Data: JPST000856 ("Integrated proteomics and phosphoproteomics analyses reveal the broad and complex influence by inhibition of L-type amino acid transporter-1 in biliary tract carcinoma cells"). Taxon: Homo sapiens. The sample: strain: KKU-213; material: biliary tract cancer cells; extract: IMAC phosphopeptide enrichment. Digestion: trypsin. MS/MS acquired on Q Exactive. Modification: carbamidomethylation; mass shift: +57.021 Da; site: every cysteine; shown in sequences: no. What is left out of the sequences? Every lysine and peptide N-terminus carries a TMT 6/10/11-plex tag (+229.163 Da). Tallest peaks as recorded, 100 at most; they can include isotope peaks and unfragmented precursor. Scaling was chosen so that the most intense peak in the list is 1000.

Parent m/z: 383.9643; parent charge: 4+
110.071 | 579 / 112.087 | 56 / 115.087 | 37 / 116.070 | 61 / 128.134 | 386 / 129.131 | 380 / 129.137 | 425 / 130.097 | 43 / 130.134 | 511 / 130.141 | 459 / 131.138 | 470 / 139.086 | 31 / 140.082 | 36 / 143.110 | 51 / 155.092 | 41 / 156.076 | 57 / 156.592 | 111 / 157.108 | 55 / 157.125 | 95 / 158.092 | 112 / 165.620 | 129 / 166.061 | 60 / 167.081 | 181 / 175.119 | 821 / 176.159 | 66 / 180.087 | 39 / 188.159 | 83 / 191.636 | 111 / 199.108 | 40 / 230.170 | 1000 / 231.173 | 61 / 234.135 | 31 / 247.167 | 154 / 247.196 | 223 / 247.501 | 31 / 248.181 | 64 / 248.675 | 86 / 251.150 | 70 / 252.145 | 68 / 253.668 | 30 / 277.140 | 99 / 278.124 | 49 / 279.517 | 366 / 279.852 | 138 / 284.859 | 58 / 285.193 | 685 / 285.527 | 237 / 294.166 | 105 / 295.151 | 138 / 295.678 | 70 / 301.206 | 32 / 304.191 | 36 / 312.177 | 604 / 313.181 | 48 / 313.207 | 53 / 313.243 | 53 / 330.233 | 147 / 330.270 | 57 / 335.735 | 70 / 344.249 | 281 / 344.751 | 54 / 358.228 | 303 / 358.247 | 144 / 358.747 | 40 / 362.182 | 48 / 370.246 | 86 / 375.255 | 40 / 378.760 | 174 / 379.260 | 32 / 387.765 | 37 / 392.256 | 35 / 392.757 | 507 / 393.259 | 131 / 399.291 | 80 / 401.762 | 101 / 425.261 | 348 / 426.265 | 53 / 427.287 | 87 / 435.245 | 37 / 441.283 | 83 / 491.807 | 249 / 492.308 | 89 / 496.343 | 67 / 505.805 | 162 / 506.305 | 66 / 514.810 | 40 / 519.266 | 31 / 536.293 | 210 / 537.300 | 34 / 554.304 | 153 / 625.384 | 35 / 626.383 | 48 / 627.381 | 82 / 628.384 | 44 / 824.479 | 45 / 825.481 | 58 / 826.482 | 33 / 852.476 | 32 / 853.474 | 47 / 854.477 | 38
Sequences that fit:
  QKS(ph)PEIHR | 0.99
Modifications: phosphorylation on S3
Elemental formula: C58[13C]8H112N17[15N]2O20P
Precursor error: +0.2 ppm
Matched intensity: 59%
Backbone bonds with an ion: 6 of 7
Neutral mass: 1531.828 Da
Identified fragments:
  230.170 cleaved tag
  175.119 y1
  312.177 y2
  110.071 H immonium
  130.134 tag reporter
  392.757 b3-98^2
  131.138 tag reporter
  130.141 tag reporter
  129.137 tag reporter
  128.134 tag reporter
  129.131 tag reporter
  425.261 y3
  358.228 b1
  536.293 y4-18
  505.805 b5-98^2
  554.304 y4
  330.233 a1
  358.247 b2^2
  295.151 y2-17
  393.259 b3-98^2 M+1
  158.092 y1-17
  156.592 y2^2
  294.166 y2-18
  441.283 b4-98^2
  506.305 b5-98^2 M+1
  231.173 cleaved tag M+1
  112.087 R-17 immonium
  157.108 y1-18
  426.265 y3 M+1
  313.181 y2 M+1
  358.747 b2^2 M+1
  537.300 y4-18 M+1